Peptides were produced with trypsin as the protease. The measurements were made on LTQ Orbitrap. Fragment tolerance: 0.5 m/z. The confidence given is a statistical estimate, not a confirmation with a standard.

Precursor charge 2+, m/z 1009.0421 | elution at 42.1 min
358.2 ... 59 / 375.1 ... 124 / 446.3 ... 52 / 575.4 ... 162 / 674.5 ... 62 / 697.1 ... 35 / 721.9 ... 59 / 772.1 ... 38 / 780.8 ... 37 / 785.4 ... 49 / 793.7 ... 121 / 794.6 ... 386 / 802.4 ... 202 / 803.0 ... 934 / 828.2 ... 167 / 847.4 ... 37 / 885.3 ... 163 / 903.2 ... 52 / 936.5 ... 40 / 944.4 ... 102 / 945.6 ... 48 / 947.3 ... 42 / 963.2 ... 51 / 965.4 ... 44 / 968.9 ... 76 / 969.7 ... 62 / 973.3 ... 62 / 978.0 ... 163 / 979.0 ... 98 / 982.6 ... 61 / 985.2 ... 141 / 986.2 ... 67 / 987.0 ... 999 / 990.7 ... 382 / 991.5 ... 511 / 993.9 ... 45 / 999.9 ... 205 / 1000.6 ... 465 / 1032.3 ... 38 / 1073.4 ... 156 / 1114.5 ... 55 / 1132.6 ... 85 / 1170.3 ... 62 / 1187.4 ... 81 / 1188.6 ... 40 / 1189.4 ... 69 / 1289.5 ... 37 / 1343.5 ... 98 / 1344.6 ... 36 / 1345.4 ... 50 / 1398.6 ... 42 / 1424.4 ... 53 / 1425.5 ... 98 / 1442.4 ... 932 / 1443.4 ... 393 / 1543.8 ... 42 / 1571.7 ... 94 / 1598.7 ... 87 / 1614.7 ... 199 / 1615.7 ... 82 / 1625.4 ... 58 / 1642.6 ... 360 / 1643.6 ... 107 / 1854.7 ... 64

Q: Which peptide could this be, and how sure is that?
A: IVAER(+6.02)PGTNSTGPGPMAPPR(+6.02)
How sure: 99%

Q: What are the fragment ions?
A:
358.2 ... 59 y(3)-NH3 / 375.1 ... 124 y(3) / 446.3 ... 52 y(4) / 575.4 ... 162 b(5) / 674.5 ... 62 ? / 697.1 ... 35 ? / 721.9 ... 59 y(15)^2 / 772.1 ... 38 ? / 780.8 ... 37 ? / 785.4 ... 49 ? / 793.7 ... 121 y(16)-H2O^2 / 794.6 ... 386 ? / 802.4 ... 202 a(8) / 803.0 ... 934 y(16)^2 / 828.2 ... 167 y(8) / 847.4 ... 37 ? / 885.3 ... 163 y(9) / 903.2 ... 52 ? / 936.5 ... 40 ? / 944.4 ... 102 b(9) / 945.6 ... 48 b(9) isotope / 947.3 ... 42 ? / 963.2 ... 51 ? / 965.4 ... 44 ? / 968.9 ... 76 ? / 969.7 ... 62 ? / 973.3 ... 62 ? / 978.0 ... 163 ? / 979.0 ... 98 ? / 982.6 ... 61 ? / 985.2 ... 141 ? / 986.2 ... 67 ? / 987.0 ... 999 ? / 990.7 ... 382 ? / 991.5 ... 511 ? / 993.9 ... 45 ? / 999.9 ... 205 precursor-H2O^2 / 1000.6 ... 465 ? / 1032.3 ... 38 ? / 1073.4 ... 156 y(11) / 1114.5 ... 55 b(11)-H2O / 1132.6 ... 85 b(11) / 1170.3 ... 62 ? / 1187.4 ... 81 y(12) / 1188.6 ... 40 y(12) isotope / 1189.4 ... 69 b(12) / 1289.5 ... 37 ? / 1343.5 ... 98 b(14) / 1344.6 ... 36 b(14) isotope / 1345.4 ... 50 y(14) / 1398.6 ... 42 ? / 1424.4 ... 53 ? / 1425.5 ... 98 y(15)-NH3 / 1442.4 ... 932 y(15) / 1443.4 ... 393 y(15) isotope / 1543.8 ... 42 ? / 1571.7 ... 94 b(16) / 1598.7 ... 87 ? / 1614.7 ... 199 a(17) / 1615.7 ... 82 ? / 1625.4 ... 58 ? / 1642.6 ... 360 b(17) / 1643.6 ... 107 b(17) isotope / 1854.7 ... 64 ?

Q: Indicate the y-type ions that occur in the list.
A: y3, y4, y8, y9, y11, y12, y14, y15 and y16.